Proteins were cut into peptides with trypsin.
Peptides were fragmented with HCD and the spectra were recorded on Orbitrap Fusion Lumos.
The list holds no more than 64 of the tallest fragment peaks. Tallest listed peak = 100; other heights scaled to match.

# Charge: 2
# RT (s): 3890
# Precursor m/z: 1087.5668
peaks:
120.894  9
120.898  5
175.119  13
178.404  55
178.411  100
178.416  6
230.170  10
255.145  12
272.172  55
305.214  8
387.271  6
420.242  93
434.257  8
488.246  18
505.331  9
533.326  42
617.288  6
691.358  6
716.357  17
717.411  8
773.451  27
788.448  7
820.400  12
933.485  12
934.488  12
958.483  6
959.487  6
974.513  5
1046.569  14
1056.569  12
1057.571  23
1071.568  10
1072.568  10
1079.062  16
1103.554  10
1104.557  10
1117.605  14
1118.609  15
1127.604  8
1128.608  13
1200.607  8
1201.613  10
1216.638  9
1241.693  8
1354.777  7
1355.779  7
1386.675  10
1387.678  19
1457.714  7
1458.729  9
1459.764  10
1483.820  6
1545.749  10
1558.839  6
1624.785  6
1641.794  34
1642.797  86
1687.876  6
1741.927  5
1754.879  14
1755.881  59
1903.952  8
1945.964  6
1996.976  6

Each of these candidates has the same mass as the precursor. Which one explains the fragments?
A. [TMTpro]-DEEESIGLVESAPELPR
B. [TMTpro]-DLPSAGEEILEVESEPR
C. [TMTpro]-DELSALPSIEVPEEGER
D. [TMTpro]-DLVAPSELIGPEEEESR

B, i.e. [TMTpro]-DLPSAGEEILEVESEPR. Ion types: b and y; matched: 4 for A, 19 for B, 4 for C and 5 for D.

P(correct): 99%
Explained peaks: {"175.119": "y1", "255.145": "y2-NH3", "272.172": "y2", "305.214": "intact tag", "420.242": "b1", "488.246": "y4", "505.331": "a2", "533.326": "b2", "617.288": "y5", "716.357": "y6", "717.411": "b4", "788.448": "b5", "958.483": "y8", "959.487": "y8 isotope", "974.513": "b7", "1071.568": "y9", "1072.568": "y9 isotope", "1103.554": "b8", "1104.557": "b8 isotope", "1200.607": "y10", "1201.613": "y10 isotope", "1216.638": "b9", "1386.675": "y12", "1457.714": "y13", "1458.729": "y13 isotope", "1641.794": "y15", "1754.879": "y16"}